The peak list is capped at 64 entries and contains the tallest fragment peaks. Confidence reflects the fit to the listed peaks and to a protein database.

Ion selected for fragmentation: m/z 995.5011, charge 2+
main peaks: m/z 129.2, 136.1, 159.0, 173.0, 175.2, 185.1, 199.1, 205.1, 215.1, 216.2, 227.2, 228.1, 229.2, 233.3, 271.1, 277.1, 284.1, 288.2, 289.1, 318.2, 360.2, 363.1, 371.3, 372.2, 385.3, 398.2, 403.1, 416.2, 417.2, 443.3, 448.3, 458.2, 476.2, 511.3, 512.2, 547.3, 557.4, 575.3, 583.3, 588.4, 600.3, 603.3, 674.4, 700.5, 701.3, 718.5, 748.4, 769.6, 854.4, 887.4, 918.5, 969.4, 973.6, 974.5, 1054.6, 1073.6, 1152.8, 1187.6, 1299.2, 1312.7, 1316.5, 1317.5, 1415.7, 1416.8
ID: SAGM[Oxidation]IVVEDVSWPVTDLR [0.99]
Formula: C87H140N22O29S; Monoisotopic mass: 1988.9877 Da; Precursor mass error: -0.0 ppm; Cleavages seen: 13 of 17; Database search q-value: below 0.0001; Protein match: Fimbrial assembly protein FimA (MSMEG_1680, A0QT18); Location: 163-180; Organism: Mycolicibacterium smegmatis
What each peak is: y(2) at 288.2, y(6) at 700.5, b(4) at 363.1, y(11) at 1316.5, b(3) at 216.2, y(11) M+1 at 1317.5, y(1) at 175.2, b(5) at 476.2, y(8) at 973.6, b(6) at 575.3, a(6) at 547.3, y(12) at 1415.7, y(10) at 1187.6, b(5)-H2O at 458.2, b(7) at 674.4, y(3) at 403.1, a(5) at 448.3, y(3)-H2O at 385.3, y(12) M+1 at 1416.8, y(5) at 603.3, y(2)-NH3 at 271.1, y(9)-H2O at 1054.6, b(9) at 918.5

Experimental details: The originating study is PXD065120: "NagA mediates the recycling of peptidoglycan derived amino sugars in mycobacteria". Sampled organism(s): Mycolicibacterium smegmatis. Experimental condition: material: whole cells; medium: Middlebrook 7H9; time: mid-exponential phase (OD600 0.8); genotype: nagA deletion mutant. Digested with trypsin. The instrument used was Orbitrap Fusion. Fragment tolerance: 0.5 m/z.